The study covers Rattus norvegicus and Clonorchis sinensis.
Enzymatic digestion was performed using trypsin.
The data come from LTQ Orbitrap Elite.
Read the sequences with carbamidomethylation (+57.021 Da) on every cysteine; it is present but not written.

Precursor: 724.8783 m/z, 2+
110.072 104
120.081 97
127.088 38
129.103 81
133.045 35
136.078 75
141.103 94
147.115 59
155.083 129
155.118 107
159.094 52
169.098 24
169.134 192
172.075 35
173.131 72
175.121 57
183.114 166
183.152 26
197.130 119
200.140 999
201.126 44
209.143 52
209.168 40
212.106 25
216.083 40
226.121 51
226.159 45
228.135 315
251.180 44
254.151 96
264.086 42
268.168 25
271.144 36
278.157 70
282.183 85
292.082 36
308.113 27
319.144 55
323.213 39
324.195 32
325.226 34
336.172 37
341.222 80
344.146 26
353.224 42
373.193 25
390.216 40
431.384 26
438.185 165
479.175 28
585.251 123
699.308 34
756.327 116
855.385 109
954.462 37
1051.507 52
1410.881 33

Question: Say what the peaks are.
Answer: 147.12 [y1], 278.16 [y2], 438.19 [y3], 585.25 [y4], 699.31 [y5], 756.33 [y6], 855.39 [y7], 954.46 [y8], 1051.51 [y9], 228.14 [b2], 341.22 [b3], 129.10 [y1-H2O], 323.21 [b3-H2O], 324.20 [b3-NH3], 200.14 [a2], 127.09 [internal GP-CO], 155.08 [internal GP], 169.13 [internal PV-CO], 172.08 [internal GN], 197.13 [internal PV], 254.15 [internal GPV], 264.09 [internal CM-CO], 268.17 [internal LGP], 271.14 [internal VGN], 292.08 [internal CM], 319.14 [internal GNF], 353.22 [internal GPVV], 479.18 [internal GNFC], 120.08 [F immonium], 133.05 [C(cam) immonium]

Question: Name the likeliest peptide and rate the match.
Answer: {"NLLGPVVGNFCMK": "near certain, 99%"}

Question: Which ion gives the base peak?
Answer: m/z 200.140 is assigned as a2, that is, the first 2 residues (NL), charge 1+, minus CO.

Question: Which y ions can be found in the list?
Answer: y1, y2, y3, y4, y5, y6, y7, y8 and y9.

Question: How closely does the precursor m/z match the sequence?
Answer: Error +7.2 ppm vs. calculated m/z 724.8731.

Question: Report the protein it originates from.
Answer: Malate dehydrogenase, NAD-dependent (CSKR_113444, A0A8T1LYF9, Clonorchis sinensis), residues 113 to 125.